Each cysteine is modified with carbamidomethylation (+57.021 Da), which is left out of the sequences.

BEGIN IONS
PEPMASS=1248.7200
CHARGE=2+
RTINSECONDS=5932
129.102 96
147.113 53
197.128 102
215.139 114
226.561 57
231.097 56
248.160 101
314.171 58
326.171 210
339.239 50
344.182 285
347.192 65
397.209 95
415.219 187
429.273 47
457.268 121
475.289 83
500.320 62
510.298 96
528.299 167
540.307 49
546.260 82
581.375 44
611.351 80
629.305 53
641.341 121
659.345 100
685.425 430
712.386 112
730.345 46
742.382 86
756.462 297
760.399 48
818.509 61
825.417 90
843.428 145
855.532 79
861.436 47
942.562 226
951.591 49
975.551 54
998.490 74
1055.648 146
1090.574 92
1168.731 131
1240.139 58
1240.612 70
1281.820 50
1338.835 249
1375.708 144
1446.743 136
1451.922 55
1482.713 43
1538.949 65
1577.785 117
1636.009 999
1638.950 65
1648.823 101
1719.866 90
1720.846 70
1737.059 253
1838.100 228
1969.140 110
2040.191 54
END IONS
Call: LTELAMTTPSLGLLLSVAPIKAEK
Conf.: secure
Other contenders: none in contention
Chemical formula: C113H198N26O34S; Monoisotopic mass: 2495.4284 Da; Precursor mass error: -1.2 ppm; Matched intensity: 72%; Backbone bonds with an ion: 20 of 23; Protein match: Alcohol dehydrogenase, class IV (Ferpe_1767, H9UE77); Location: 365-388; Order taken from the database: L1-T2, P19-I20, A22-E23
Identified fragments: y1-H2O (129.102), y1 (147.113), b2-H2O (197.128), b2 (215.139), int(TE) (231.097), int(ELA) (314.171), b3-H2O (326.171), int(PIK) (339.239), b3 (344.182), y3 (347.192), int(TELA) (415.219), a4 (429.273), b4 (457.268), y4 (475.289), b5-H2O (510.298), b5 (528.299), b6 (659.345), y6 (685.425), b7-H2O (742.382), y7 (756.462), b7 (760.399), y16++ (818.509), b8-H2O (843.428), y8 (855.532), b8 (861.436), y9 (942.562), y10 (1055.648), y11 (1168.731), y12 (1281.820), y13 (1338.835), y14 (1451.922), y15 (1538.949), y16 (1636.009), y17 (1737.059), y18 (1838.100), y19 (1969.140), y20 (2040.191)

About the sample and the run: Material from Fervidobacterium pennivorans DSM 9078 was analysed. Sample conditions: strain: DSM 9078; genome: CP003260. Enzymatic digestion was performed using trypsin. The mass spectrometer was Orbitrap Exploris 480.